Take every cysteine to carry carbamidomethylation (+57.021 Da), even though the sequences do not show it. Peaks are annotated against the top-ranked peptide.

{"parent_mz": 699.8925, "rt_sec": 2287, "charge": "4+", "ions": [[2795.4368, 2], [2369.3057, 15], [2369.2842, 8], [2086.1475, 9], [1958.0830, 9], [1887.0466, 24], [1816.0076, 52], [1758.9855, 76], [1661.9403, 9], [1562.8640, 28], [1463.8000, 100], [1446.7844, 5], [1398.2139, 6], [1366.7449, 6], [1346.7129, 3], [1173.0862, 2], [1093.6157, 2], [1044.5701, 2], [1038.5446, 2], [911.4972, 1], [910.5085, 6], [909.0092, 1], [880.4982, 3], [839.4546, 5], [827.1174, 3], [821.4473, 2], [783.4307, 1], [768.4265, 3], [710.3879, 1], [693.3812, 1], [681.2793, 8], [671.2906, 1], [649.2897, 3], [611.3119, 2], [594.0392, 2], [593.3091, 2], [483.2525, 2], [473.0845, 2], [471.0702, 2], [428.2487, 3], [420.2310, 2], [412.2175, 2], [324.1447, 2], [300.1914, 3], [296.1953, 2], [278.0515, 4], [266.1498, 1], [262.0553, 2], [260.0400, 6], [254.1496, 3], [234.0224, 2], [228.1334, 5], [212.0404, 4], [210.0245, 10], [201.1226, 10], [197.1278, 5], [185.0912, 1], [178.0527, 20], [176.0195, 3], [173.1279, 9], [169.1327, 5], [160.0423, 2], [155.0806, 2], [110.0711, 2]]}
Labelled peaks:
y15	1758.9855
y16	1887.0466
y17	1958.0830
y18	2086.1475
b2	228.1334
b7	839.4546
b8	910.5085
y4-NH3	428.2487
b6-H2O	693.3812
b7-H2O	821.4473
Proposed sequence: INQELIQAKKLLQDISEARCKGLQ - uncertain

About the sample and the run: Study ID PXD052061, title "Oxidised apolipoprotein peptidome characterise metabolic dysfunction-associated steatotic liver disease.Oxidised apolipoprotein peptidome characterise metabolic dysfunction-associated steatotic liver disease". Origin (species): Homo sapiens. Serum extracted with two acetonitrile-based methods (low molecular weight proteomics with trypsin digestion; endogenous peptidomics); untargeted LC-MS/MS on Q Exactive, label free, analysed with PEAKS. Experimental condition: material: serum. The peptides went into the measurement without being digested by a protease. Spectrometer: Q Exactive.